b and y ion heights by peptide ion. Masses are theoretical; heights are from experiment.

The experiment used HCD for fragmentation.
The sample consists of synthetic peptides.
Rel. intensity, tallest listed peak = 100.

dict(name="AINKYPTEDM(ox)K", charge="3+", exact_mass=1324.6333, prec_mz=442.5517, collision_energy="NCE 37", peakList={147.1128: (22, "y1"), 185.1284: (36, "b2"), 294.1482: (100, "y2"), 299.1714: (8, "b3"), 368.6627: (7, "y6 2+"), 409.1751: (30, "y3"), 427.2664: (7, "b4"), 514.2419: (2, "y8 2+"), 538.2177: (21, "y4"), 571.2634: (1, "y9 2+"), 590.3297: (24, "b5"), 639.2654: (22, "y5"), 736.3182: (80, "y6"), 899.3815: (21, "y7"), 1027.4764: (1, "y8")})

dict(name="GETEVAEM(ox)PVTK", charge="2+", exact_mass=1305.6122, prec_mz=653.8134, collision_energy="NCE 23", peakList={147.1128: (7, "y1"), 187.0713: (12, "b2"), 248.1605: (11, "y2"), 288.1190: (16, "b3"), 417.1616: (23, "b4"), 444.2816: (28, "y4"), 445.7362: (3, "y8 2+"), 510.2575: (4, "y9 2+"), 516.2300: (31, "b5"), 560.7814: (29, "y10 2+"), 587.2672: (14, "b6"), 591.3171: (20, "y5"), 625.3027: (4, "y11 2+"), 716.3098: (5, "b7"), 720.3597: (39, "y6"), 791.3968: (100, "y7"), 863.3452: (9, "b8"), 890.4652: (40, "y8"), 1019.5078: (11, "y9"), 1059.4663: (5, "b10"), 1120.5554: (5, "y10"), 1160.5140: (2, "b11")})

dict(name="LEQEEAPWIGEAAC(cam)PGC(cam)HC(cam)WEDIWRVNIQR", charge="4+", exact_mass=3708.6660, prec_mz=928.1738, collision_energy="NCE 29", peakList={175.1190: (36, "y1"), 243.1339: (53, "b2"), 371.1925: (41, "b3"), 500.2351: (20, "b4"), 542.8223: (27, "y8 2+"), 600.3358: (7, "y9 2+"), 629.2777: (11, "b5"), 700.3148: (25, "b6"), 709.3317: (27, "y16 3+"), 762.6753: (13, "y17 3+"), 837.9121: (19, "y12 2+"), 906.4415: (19, "y13 2+"), 909.7494: (18, "y22 3+"), 983.4469: (11, "b8"), 1004.1268: (14, "y24 3+"), 1014.9676: (12, "y15 2+"), 1063.4940: (100, "y16 2+"), 1084.6375: (17, "y8"), 1143.5093: (28, "y17 2+"), 1179.0278: (26, "y18 2+"), 1214.5464: (33, "y19 2+"), 1307.5785: (69, "y21 2+"), 1364.1205: (20, "y22 2+"), 1457.1602: (11, "y23 2+")})

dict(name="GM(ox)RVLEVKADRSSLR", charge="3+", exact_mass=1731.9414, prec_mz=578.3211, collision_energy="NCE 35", peakList={175.1190: (79, "y1"), 205.0641: (4, "b2"), 288.2030: (4, "y2"), 309.6877: (100, "y5 2+"), 351.6838: (2, "b6 2+"), 361.1653: (6, "b3"), 367.2012: (5, "y6 2+"), 375.2350: (6, "y3"), 402.7198: (10, "y7 2+"), 462.2671: (24, "y4"), 466.7672: (9, "y8 2+"), 516.3015: (86, "y9 2+"), 573.3177: (37, "b5"), 580.8228: (32, "y10 2+"), 618.3682: (8, "y5"), 636.3481: (3, "b11 2+"), 637.3647: (75, "y11 2+"), 686.8990: (71, "y12 2+"), 702.3604: (16, "b6"), 779.9221: (6, "b14 2+"), 801.4287: (5, "b7"), 1115.5878: (3, "b10")})

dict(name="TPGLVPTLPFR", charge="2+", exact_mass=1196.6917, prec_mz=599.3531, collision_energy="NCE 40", peakList={175.1190: (28, "y1"), 199.1077: (21, "b2"), 256.1292: (31, "b3"), 322.1874: (3, "y2"), 365.7159: (4, "y6 2+"), 369.2133: (18, "b4"), 419.2401: (10, "y3"), 468.2816: (4, "b5"), 532.3242: (4, "y4"), 633.3719: (5, "y5"), 730.4246: (100, "y6"), 829.4930: (19, "y7"), 999.5986: (15, "y9")})

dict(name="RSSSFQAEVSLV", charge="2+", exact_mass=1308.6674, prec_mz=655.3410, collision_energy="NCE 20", peakList={118.0863: (8, "y1"), 231.1703: (63, "y2"), 318.2024: (41, "y3"), 382.6879: (6, "b7 2+"), 417.2708: (13, "y4"), 447.2092: (50, "b8 2+"), 496.7434: (85, "b9 2+"), 540.2595: (100, "b10 2+"), 546.3134: (7, "y5"), 565.2729: (15, "b5"), 596.8015: (43, "b11 2+"), 617.3505: (6, "y6"), 693.3315: (21, "b6"), 745.4091: (3, "y7"), 764.3686: (21, "b7"), 893.4112: (60, "b8"), 992.4796: (97, "b9"), 1079.5116: (89, "b10"), 1192.5957: (15, "b11")})

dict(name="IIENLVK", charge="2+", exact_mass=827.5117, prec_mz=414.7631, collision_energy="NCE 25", peakList={147.1128: (5, "y1"), 227.1754: (19, "b2"), 246.1812: (5, "y2"), 356.2180: (1, "b3"), 358.2211: (3, "y6 2+"), 359.2653: (2, "y3"), 470.2609: (4, "b4"), 473.3082: (7, "y4"), 583.3450: (1, "b5"), 602.3508: (100, "y5"), 715.4349: (59, "y6")})

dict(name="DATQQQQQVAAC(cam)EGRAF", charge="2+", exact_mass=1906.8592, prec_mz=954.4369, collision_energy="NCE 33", peakList={187.0713: (13, "b2"), 288.1190: (8, "b3"), 416.1776: (7, "b4"), 450.2459: (27, "y4"), 544.2361: (14, "b5"), 579.2885: (17, "y5"), 672.2947: (8, "b6"), 739.3192: (33, "y6"), 810.3563: (58, "y7"), 881.3934: (100, "y8"), 980.4619: (32, "y9"), 1108.5204: (38, "y10"), 1236.5790: (16, "y11"), 1364.6376: (26, "y12"), 1492.6962: (8, "y13")})

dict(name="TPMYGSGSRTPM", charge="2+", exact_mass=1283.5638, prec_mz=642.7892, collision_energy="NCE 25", peakList={199.1077: (20, "b2"), 247.1111: (14, "y2"), 330.1482: (17, "b3"), 348.1588: (7, "y3"), 478.2187: (41, "y9 2+"), 493.2115: (16, "b4"), 543.7390: (13, "y10 2+"), 550.2330: (8, "b5"), 592.2654: (58, "y11 2+"), 648.3134: (13, "y6"), 735.3454: (27, "y7"), 792.3669: (100, "y8"), 937.4196: (9, "b9"), 955.4302: (70, "y9"), 1038.4673: (22, "b10"), 1086.4707: (32, "y10")})

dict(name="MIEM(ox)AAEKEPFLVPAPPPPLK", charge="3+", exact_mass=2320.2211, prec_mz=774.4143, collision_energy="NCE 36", peakList={147.1128: (7, "y1"), 245.1318: (19, "b2"), 324.7076: (20, "y6 2+"), 357.2496: (7, "y3"), 374.1744: (6, "b3"), 408.7525: (2, "y8 2+"), 454.3024: (37, "y4"), 521.2098: (2, "b4"), 551.3552: (39, "y5"), 648.4079: (100, "y6"), 663.2841: (2, "b6"), 719.4450: (8, "y7"), 816.4978: (28, "y8"), 915.5662: (2, "y9"), 1049.4642: (12, "b9"), 1293.5853: (7, "b11")})

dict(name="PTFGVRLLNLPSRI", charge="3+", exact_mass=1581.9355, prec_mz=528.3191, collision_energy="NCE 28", peakList={199.1077: (17, "b2"), 236.6475: (3, "y4 2+"), 293.1896: (1, "y5 2+"), 329.6872: (1, "b6 2+"), 346.1761: (1, "b3"), 375.2350: (1, "y3"), 386.2292: (2, "b7 2+"), 403.1976: (1, "b4"), 442.7713: (3, "b8 2+"), 472.2878: (16, "y4"), 499.7927: (6, "b9 2+"), 502.2660: (1, "b5"), 541.3456: (1, "y9 2+"), 556.3348: (3, "b10 2+"), 585.3719: (2, "y5"), 590.8799: (3, "y10 2+"), 619.3906: (27, "y11 2+"), 692.9248: (100, "y12 2+"), 699.4148: (4, "y6"), 726.4277: (1, "b13 2+"), 743.4487: (73, "y13 2+"), 771.4512: (1, "b7"), 812.4988: (1, "y7"), 925.5829: (1, "y8"), 998.5782: (2, "b9"), 1111.6622: (1, "b10")})

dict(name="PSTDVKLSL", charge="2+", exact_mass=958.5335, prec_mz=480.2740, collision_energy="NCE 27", peakList={132.1019: (25, "y1"), 185.0921: (57, "b2"), 219.1339: (61, "y2"), 286.1397: (6, "b3"), 314.6687: (3, "b6 2+"), 332.2180: (6, "y3"), 371.2107: (18, "b7 2+"), 401.1667: (30, "b4"), 414.7267: (19, "b8 2+"), 460.3130: (29, "y4"), 500.2351: (23, "b5"), 559.3813: (29, "y5"), 628.3301: (20, "b6"), 674.4083: (21, "y6"), 741.4141: (26, "b7"), 775.4560: (73, "y7"), 828.4462: (11, "b8"), 862.4880: (100, "y8")})

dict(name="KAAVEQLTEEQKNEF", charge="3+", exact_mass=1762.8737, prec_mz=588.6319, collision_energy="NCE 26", peakList={166.0863: (74, "y1"), 250.1474: (3, "b5 2+"), 271.1765: (4, "b3"), 295.1288: (5, "y2"), 314.1767: (19, "b6 2+"), 333.1663: (3, "y5 2+"), 370.2449: (18, "b4"), 370.7187: (10, "b7 2+"), 397.6876: (5, "y6 2+"), 409.1718: (4, "y3"), 421.2425: (43, "b8 2+"), 462.2089: (2, "y7 2+"), 485.7638: (4, "b9 2+"), 499.2875: (22, "b5"), 512.7327: (9, "y8 2+"), 537.2667: (23, "y4"), 550.2852: (5, "b10 2+"), 569.2748: (2, "y9 2+"), 614.3144: (1, "b11 2+"), 627.3461: (86, "b6"), 665.3253: (21, "y5"), 678.3619: (9, "b12 2+"), 735.3834: (31, "b13 2+"), 740.4301: (57, "b7"), 782.8781: (3, "y13 2+"), 794.3679: (31, "y6"), 799.9047: (100, "b14 2+"), 841.4778: (19, "b8"), 923.4105: (35, "y7"), 970.5204: (13, "b9"), 1024.4581: (27, "y8"), 1099.5630: (5, "b10"), 1137.5422: (3, "y9"), 1227.6216: (6, "b11")})